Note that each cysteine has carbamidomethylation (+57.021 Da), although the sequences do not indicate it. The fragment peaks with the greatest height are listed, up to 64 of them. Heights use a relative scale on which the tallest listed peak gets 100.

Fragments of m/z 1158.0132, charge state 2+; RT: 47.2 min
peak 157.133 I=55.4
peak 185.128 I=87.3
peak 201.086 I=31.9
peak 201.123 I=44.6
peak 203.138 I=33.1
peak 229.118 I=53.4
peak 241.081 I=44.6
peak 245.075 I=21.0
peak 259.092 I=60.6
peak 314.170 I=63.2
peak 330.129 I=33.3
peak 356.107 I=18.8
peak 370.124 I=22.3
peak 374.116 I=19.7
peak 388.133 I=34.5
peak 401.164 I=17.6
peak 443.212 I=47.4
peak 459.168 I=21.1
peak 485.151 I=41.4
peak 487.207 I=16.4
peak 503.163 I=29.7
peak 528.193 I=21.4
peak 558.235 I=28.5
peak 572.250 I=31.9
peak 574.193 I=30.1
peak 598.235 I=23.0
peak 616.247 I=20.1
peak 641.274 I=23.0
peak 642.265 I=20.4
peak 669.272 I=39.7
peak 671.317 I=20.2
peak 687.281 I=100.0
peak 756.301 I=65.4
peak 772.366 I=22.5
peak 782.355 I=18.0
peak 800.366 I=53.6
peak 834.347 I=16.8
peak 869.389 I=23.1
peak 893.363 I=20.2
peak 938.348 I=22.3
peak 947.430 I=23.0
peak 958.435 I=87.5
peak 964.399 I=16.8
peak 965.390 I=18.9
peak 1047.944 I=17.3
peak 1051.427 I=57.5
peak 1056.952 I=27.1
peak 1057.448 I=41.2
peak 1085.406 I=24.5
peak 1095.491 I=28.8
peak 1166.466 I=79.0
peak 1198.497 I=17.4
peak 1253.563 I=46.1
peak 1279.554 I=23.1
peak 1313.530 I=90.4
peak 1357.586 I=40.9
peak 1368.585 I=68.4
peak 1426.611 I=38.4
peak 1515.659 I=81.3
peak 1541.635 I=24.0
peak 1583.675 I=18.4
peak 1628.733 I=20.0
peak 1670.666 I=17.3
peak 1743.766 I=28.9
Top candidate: LAEEEDLFDSAHPEEGDLDLA
Posterior probability: 0.99
Modifications: none
Formula: C99H147N23O41
Monoisotopic mass: 2314.0125 Da
Precursor error: -0.3 ppm
Bond coverage: 12 of 20
Observed mass: 2314.012 Da
Residues whose order the peaks leave open: L1-A2, S10-A11, P13-E14, E15-D19, L20-A21
Labelled peaks:
  157.133 a2
  185.128 b2
  201.086 int. AE
  201.123 int. DL-CO
  203.138 y2
  229.118 int. DL
  241.081 int. EE-H2O
  245.075 int. ED
  259.092 int. EE
  314.170 b3
  330.129 int. AEE
  356.107 int. EED-H2O
  370.124 int. EEE-H2O
  374.116 int. EED
  388.133 int. EEE
  401.164 int. GDLD
  443.212 b4
  459.168 int. AEEE
  503.163 int. EEED
  528.193 int. PEEGD
  572.250 b5
  641.274 int. PEEGDL
  669.272 b6-H2O
  687.281 b6
  772.366 a7
  782.355 b7-H2O
  800.366 b7
  947.430 b8
  958.435 y9
  1047.944 b19-H2O²⁺
  1056.952 b19²⁺
  1057.448 b19²⁺ 13C
  1095.491 y10
  1253.563 y12
  1357.586 b12
  1368.585 y13
  1515.659 y14
  1583.675 b14
  1628.733 y15
  1743.766 y16

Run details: The sample comes from Homo sapiens. Fragmentation method: HCD.